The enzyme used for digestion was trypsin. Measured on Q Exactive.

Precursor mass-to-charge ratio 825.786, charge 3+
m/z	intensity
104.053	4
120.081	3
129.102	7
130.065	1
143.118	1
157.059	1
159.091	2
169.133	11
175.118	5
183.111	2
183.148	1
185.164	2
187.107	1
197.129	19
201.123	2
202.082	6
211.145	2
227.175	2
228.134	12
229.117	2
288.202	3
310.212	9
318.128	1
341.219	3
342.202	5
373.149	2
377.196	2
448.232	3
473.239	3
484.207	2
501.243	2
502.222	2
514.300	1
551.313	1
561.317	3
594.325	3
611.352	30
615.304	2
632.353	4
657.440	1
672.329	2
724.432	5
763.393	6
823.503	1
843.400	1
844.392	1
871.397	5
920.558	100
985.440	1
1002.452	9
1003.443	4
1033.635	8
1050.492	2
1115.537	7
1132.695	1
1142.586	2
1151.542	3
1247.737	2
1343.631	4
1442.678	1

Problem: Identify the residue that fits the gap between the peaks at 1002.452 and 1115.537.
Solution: Gap: 113.085 | Match: leucine or isoleucine (L/I) | Residue mass: 113.084

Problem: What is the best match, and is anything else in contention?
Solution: NSGNKPSWMILDVLPVIPPELR, 99%

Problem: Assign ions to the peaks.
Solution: imm M = 104.05; imm W = 159.09; internal PV-CO = 169.13; y1 = 175.12; internal LP-CO = 183.15; internal PV = 197.13; internal LD-CO = 201.12; b2 = 202.08; internal LP = 211.15; internal IL = 227.18; internal LD = 229.12; y2 = 288.20; internal VLP = 310.21; internal WM = 318.13; internal ILD = 342.20; b4 = 373.15; b5-NH3 = 484.21; b5 = 501.24; y4 = 514.30; y5-NH3 = 594.33; y5 = 611.35; b12^2+ = 672.33; y6 = 724.43; y7 = 823.50; b8 = 871.40; y8 = 920.56; b9 = 1002.45; y9 = 1033.64; b10 = 1115.54; y10 = 1132.70; b21-NH3^2+ = 1142.59; y11 = 1247.74; b12 = 1343.63

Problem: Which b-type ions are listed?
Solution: b2, b4, b5, b8, b9, b10 and b12.

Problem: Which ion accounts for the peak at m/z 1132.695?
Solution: That peak, m/z 1132.695, is y10: the last 10 residues (VLPVIPPELR), charge 1+.